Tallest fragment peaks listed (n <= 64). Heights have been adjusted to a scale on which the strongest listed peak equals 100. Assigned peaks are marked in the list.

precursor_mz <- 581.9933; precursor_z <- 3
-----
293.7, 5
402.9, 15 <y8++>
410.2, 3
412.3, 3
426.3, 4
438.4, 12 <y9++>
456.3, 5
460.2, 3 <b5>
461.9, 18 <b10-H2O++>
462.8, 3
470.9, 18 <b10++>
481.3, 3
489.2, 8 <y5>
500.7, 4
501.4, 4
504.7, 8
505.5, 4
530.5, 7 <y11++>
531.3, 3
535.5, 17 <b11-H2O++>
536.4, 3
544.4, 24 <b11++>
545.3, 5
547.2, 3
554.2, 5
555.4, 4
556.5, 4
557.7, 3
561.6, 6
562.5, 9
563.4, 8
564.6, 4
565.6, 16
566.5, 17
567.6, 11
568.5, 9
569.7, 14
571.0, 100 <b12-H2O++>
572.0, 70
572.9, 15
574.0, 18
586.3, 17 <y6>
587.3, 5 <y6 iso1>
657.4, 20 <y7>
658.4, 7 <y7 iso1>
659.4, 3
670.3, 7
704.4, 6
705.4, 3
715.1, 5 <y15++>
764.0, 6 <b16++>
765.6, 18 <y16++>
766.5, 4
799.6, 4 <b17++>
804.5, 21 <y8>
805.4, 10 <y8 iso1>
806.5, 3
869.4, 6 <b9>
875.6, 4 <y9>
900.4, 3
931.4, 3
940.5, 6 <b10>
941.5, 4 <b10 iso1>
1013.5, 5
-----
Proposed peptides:
- VDTGSKPAIAFAPTGLAK, probability 0.99
Mods: none | Elemental formula: C79H130N20O24 | Error: +0.8 ppm | Matched intensity: 53% | Neutral mass: 1742.958 Da | Cleavage: one end was not made by the enzyme

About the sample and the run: The study's record names Streptococcus agalactiae FSL S3-026 and Streptococcus dysgalactiae subsp. equisimilis SK1249. Digestion: trypsin. Fragment masses are of low resolution, good to about 0.5 m/z.